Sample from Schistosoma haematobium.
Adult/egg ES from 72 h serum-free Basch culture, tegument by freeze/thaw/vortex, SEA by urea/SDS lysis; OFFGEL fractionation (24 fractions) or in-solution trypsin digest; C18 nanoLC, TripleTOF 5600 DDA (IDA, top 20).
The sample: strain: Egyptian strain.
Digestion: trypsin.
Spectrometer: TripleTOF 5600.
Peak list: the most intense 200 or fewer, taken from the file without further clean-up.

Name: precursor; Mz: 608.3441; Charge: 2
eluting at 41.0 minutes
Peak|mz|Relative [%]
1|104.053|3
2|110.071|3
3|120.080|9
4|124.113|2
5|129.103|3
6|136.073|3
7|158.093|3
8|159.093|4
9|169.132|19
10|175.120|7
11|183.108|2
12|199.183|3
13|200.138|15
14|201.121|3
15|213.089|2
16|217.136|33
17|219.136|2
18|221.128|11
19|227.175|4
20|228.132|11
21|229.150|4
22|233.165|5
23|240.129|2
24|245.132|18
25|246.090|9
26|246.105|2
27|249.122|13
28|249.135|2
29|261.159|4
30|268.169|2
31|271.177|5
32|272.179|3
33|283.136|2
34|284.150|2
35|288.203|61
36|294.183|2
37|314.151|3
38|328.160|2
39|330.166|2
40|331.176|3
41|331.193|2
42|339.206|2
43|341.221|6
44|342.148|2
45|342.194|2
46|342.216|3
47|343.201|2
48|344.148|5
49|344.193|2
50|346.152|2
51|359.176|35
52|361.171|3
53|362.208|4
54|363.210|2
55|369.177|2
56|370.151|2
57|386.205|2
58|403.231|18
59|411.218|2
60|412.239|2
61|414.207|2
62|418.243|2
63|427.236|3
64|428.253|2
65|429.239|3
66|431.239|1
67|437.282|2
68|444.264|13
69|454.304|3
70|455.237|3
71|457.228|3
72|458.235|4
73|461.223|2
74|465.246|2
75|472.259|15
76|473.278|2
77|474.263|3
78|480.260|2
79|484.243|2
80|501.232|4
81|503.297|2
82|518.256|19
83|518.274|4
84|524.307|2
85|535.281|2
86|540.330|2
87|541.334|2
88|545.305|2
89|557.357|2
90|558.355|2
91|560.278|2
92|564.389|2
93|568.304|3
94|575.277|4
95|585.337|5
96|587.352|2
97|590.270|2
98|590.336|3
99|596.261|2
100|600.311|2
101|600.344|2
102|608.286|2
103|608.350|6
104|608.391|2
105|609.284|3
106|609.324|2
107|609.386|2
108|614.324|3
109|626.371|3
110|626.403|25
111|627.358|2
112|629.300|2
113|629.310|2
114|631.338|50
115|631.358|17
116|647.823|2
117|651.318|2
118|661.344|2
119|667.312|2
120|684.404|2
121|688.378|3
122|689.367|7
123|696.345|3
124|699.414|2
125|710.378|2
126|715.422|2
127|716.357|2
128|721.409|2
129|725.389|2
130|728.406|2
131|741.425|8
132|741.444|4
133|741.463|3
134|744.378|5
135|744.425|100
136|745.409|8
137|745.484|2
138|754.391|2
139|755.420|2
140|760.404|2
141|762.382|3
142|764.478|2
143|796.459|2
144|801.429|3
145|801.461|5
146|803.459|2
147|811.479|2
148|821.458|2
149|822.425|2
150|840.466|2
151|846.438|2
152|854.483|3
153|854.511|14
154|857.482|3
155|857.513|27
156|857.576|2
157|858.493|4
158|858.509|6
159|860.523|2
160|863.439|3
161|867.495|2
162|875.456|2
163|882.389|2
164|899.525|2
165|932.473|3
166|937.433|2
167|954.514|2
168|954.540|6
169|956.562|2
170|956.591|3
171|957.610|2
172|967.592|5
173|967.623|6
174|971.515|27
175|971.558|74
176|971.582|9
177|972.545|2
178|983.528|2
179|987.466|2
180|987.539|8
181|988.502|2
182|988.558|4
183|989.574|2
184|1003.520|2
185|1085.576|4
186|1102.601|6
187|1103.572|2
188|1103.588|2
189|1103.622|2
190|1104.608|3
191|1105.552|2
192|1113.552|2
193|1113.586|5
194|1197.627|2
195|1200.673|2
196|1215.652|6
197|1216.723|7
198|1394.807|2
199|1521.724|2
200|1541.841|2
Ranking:
  LMNILLDDLR (low)
  LMNILIDDLR (low)
The I/L forms fit the peaks equally well.
Neutral mass: 1214.674 Da
Peak annotations (top candidate): 104.053 -> imm. M, 158.093 -> y1-NH3, 175.120 -> y1, 199.183 -> internal IL-CO, 200.138 -> internal NI-CO, 217.136 -> a2, 227.175 -> internal IL, 228.132 -> internal NI, 245.132 -> b2, 246.090 -> internal MN, 271.177 -> y2-NH3, 288.203 -> y2, 331.176 -> a3, 341.221 -> internal NIL, 342.148 -> b3-NH3, 344.148 -> internal LDD, 359.176 -> b3, 386.205 -> y3-NH3, 403.231 -> y3, 444.264 -> a4, 454.304 -> internal NILL, 455.237 -> b4-NH3, 457.228 -> internal LLDD, 472.259 -> b4, 501.232 -> y4-NH3, 518.256 -> y4, 585.337 -> b5, 614.324 -> y5-NH3, 631.338 -> y5, 744.425 -> y6, 857.513 -> y7, 858.509 -> y7 isotope, 954.540 -> y8-NH3, 971.558 -> y8, 1085.576 -> y9-NH3, 1102.601 -> y9